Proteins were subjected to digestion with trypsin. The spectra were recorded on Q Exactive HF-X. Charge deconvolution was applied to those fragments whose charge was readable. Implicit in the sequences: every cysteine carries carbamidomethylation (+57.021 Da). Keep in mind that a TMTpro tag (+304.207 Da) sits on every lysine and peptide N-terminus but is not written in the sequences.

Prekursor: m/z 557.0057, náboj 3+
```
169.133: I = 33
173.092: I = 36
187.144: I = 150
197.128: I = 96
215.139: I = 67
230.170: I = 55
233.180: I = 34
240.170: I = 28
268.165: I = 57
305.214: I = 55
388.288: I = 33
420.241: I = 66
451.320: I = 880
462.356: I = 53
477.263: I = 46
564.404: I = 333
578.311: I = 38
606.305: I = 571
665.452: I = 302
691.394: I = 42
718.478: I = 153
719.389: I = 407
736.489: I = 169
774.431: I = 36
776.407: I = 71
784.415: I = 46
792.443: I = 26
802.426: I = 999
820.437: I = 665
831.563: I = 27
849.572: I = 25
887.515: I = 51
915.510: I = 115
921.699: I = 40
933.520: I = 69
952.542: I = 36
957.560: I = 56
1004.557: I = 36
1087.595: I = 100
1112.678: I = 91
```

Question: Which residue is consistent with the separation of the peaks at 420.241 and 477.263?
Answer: The gap amounts to 57.022; the matching residue is glycine (G) at residue mass 57.021.

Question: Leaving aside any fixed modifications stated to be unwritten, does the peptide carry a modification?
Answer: Nope.

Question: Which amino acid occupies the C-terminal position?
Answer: Lysine (K)

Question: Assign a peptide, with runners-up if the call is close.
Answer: DGELTLATIK (prob. 0.99)

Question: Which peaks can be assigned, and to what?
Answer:
173.09  internal AT
187.14  internal LT-CO
197.13  internal LT-H2O
215.14  internal LT
305.21  tag ion
420.24  b1
451.32  y1
477.26  b2
564.40  y2
578.31  a3
606.31  b3
665.45  y3
691.39  a4
718.48  y4-H2O
719.39  b4
736.49  y4
792.44  a5
802.43  b5-H2O
820.44  b5
831.56  y5-H2O
849.57  y5
915.51  b6-H2O
933.52  b6
1004.56  b7
1087.60  b8-H2O

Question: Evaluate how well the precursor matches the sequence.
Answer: The error is -0.1 ppm relative to the theoretical m/z of 557.0058.